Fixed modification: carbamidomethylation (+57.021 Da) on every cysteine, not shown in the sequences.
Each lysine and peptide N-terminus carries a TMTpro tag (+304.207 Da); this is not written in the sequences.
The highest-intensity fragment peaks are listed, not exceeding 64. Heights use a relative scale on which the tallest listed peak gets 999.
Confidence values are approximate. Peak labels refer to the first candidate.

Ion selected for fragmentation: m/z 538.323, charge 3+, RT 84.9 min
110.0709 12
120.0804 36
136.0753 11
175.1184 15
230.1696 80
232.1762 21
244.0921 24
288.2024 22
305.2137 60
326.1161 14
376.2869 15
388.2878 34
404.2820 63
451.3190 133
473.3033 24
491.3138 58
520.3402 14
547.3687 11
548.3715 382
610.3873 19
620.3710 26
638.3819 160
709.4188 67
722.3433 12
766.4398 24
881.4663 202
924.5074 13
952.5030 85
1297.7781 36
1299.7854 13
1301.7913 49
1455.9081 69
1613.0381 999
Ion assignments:
120.0804 immonium F
244.0921 internal AGD
305.2137 whole tag
376.2869 a1
404.2820 b1
451.3190 y1
473.3033 b2-H2O
491.3138 b2
548.3715 y2
610.3873 a3
620.3710 b3-H2O
638.3819 b3
709.4188 b4
766.4398 b5
881.4663 b6
924.5074 a7
952.5030 b7
Ranked matches:
  VSFAGDAIPK, 0.99
Modified residues: only the fixed ones | Molecular formula: C62[13C]14H123N13[15N]4O20 | Theoretical neutral mass: 1611.9481 Da | Bonds covered: 9 of 9 | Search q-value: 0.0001 | Protein: Filamin-B (Flnb, Q80X90) | Protein positions: 430-439 | Residues whose order the peaks leave open: none

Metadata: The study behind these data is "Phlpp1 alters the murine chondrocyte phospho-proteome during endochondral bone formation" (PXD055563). Source organism: Mus musculus. Sample details: material: chondrocytes; extract: total protein (unenriched); fraction: 12. The digesting enzyme was trypsin. Acquired on Orbitrap Fusion Lumos.